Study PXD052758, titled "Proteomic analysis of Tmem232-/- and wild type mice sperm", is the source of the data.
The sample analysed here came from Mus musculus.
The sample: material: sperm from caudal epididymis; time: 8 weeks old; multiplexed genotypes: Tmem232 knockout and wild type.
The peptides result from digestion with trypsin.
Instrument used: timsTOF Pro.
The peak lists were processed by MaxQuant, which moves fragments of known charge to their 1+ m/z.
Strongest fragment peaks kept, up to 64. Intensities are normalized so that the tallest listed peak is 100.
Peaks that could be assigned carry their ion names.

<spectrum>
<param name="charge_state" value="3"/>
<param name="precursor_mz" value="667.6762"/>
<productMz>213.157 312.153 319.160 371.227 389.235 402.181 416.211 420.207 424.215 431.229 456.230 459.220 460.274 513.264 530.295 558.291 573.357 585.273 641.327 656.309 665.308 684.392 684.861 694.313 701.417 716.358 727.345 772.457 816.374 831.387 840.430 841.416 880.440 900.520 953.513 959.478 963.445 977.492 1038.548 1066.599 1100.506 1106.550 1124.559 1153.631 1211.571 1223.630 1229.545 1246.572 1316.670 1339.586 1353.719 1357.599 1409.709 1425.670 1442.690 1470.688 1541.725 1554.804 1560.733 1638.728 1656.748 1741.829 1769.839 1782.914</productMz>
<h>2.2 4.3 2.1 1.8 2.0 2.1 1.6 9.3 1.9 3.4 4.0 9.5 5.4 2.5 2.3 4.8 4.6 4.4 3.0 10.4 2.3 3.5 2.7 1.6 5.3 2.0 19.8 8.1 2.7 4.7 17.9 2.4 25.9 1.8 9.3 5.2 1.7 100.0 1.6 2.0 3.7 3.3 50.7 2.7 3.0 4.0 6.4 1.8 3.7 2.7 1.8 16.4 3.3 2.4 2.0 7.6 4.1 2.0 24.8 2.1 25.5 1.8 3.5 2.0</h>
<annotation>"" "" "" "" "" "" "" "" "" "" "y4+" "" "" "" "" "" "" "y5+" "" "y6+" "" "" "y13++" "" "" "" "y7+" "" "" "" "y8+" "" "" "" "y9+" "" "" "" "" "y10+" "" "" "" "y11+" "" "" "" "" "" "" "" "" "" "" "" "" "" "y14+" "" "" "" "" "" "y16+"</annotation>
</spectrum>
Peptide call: AFVEWSQSLLLAAEGSHR (firm)
Theoretical neutral mass: 2000.0116 Da
Mass error: -2.4 ppm
Intensity explained: 16%
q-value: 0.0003
Observed mass: 2000.007 Da
Order not fixed by the main ion series: A1-F2, V3-E4, S6-Q7, G15-R18